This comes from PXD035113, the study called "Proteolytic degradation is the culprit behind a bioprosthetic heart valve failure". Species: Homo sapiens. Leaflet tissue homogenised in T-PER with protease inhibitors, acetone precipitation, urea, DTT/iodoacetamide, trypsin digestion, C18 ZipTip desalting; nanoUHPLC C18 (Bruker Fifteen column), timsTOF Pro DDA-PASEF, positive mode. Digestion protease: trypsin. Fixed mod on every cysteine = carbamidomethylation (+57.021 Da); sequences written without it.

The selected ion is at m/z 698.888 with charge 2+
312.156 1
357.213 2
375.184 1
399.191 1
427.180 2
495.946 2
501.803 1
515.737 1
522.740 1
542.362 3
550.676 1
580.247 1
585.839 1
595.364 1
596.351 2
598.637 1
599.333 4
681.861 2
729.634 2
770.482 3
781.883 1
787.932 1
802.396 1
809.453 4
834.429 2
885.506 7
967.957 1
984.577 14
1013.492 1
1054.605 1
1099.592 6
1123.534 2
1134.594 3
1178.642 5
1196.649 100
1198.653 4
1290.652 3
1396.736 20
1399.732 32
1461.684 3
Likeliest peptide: SIPDVDLDLKGPK
ID confidence: 0.50
Lower-ranked matches: SLPDVDLDLKGPK (0.50)
I/L variants: identical fragment masses.
Ions assigned for the first candidate:
internal PDV: 312.16
internal DLK: 357.21
internal PDVD: 427.18
y5: 542.36
y7: 770.48
y8: 885.51
y9: 984.58
y10: 1099.59
y11-H2O: 1178.64
y11: 1196.65